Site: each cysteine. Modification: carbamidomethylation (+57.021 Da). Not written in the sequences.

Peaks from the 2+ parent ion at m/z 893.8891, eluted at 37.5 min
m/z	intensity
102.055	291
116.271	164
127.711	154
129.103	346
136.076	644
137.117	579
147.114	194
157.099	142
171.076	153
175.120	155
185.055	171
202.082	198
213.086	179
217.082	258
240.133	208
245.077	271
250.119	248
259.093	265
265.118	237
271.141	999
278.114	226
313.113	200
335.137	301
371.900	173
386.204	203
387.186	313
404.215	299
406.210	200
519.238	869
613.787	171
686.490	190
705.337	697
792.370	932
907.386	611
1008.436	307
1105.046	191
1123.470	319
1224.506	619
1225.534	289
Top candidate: VGNYETDTN[Deamidated]SSVDQEK
How sure: 99%
Molecular formula: C72H111N19O34
Error: +5.4 ppm
Explained intensity: 66%
Bonds covered: 11 of 15
Observed mass: 1785.764 Da
Residues the ladder does not order: V1-G2, Y4-E5, S11-V12, Q14-E15
Interpreted peaks: b3+ 271.141, y7+ 792.370, y4+ 519.238, y6+ 705.337, imm. Y 136.076, y11+ 1224.506, y8+ 907.386, a2+ 129.103, y10+ 1123.470, y3-NH3+ 387.186, y9+ 1008.436, y3+ 404.215, imm. E 102.055, internal-TD 217.082, internal-NY-CO 250.119, internal-NY 278.114, y3-H2O+ 386.204, y1+ 147.114, b2+ 157.099

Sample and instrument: The origin of the sample is Homo sapiens. Recorded for this sample: material: breast tumour tissue (FFPE) spiked with super-SILAC mix. enzyme=trypsin. Tandem mass spectra were obtained by HCD.